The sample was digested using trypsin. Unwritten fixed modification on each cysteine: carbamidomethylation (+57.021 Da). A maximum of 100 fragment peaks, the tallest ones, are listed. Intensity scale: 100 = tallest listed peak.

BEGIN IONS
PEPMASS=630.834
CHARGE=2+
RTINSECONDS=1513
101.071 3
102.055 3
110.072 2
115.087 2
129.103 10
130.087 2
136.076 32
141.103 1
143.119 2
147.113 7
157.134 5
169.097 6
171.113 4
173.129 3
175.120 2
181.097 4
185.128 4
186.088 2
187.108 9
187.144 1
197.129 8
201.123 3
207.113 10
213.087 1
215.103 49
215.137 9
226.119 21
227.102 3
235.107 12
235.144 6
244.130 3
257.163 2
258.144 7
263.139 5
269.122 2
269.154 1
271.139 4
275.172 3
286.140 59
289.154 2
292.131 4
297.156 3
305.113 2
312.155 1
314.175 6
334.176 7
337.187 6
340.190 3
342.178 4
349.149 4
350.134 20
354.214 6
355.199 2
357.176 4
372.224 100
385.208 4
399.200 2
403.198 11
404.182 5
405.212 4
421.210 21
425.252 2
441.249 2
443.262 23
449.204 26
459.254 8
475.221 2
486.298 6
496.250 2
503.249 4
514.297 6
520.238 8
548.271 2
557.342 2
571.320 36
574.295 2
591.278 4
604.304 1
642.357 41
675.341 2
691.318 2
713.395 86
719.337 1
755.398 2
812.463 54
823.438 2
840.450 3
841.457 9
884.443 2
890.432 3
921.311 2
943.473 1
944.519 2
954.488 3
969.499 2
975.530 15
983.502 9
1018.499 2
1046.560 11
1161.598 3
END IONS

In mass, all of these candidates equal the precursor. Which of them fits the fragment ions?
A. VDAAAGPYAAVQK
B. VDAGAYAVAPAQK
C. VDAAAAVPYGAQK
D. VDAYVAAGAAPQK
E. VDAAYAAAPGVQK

D, VDAYVAAGAAPQK. How many b and y ions does each candidate match? 9 for A, 9 for B, 8 for C, 16 for D and 10 for E.

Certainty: almost certain
Peak labels: 101.071 Imm-Q, 129.103 y1-18, 130.087 y1-17, 136.076 Imm-Y, 141.103 internal AP-28, 143.119 internal VA-28, 147.113 y1, 169.097 internal AP, 171.113 internal VA, 187.108 a2, 207.113 internal AY-28, 215.103 b2, 226.119 internal PQ, 235.107 internal AY, 235.144 internal YV-28, 257.163 y2-18, 258.144 a3, 263.139 internal YV, 271.139 internal AAGA, 275.172 y2, 286.140 b3, 297.156 internal APQ, 334.176 internal AYV, 350.134 internal DAY, 354.214 y3-18, 355.199 y3-17, 372.224 y3, 405.212 internal AYVA, 421.210 a4, 425.252 y4-18, 443.262 y4, 449.204 b4, 514.297 y5, 548.271 b5, 571.320 y6, 642.357 y7, 713.395 y8, 812.463 y9, 975.530 y10, 1046.560 y11, 1161.598 y12